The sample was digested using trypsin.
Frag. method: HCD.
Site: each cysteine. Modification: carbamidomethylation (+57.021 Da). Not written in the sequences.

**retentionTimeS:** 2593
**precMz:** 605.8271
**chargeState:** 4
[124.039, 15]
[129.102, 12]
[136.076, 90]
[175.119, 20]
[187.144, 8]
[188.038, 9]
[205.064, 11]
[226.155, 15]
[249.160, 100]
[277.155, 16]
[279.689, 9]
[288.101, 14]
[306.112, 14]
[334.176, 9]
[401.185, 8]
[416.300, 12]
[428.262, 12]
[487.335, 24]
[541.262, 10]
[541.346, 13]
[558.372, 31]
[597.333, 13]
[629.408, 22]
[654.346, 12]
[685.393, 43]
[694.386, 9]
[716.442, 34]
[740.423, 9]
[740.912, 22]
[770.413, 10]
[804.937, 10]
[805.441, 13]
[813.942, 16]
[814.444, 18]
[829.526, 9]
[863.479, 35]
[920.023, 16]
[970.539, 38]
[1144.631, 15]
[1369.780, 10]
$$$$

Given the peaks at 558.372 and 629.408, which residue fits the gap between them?
A residue mass of 71.037, that of alanine (A), matches the observed gap of 71.036.

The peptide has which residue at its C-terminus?
The residue is arginine (R).

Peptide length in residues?
The peptide is 22 residues long.

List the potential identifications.
YLGM[+15.9949]TLVEQPKGEELSAAAIKR, very high

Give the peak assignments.
y1 175.119, y3 416.300, y4 487.335, y5 558.372, y5²⁺ 279.689, y6 629.408, y7 716.442, y8 829.526, y11 1144.631, y13 1369.780, y13²⁺ 685.393, y15²⁺ 813.942, y16²⁺ 863.479, y17²⁺ 920.023, y18²⁺ 970.539, b2 277.155, b3 334.176, y5-NH3 541.346, y14-H2O²⁺ 740.423, y14-NH3²⁺ 740.912, y15-H2O²⁺ 804.937, a2 249.160, internal GM[+15.9949] 205.064, internal PK 226.155, internal GM[+15.9949]T-H2O 288.101, internal GM[+15.9949]T 306.112, internal PKGEE 541.262, internal PKGEEL 654.346, immonium Y 136.076, y15-H2O²⁺ isotope 805.441, y15²⁺ isotope 814.444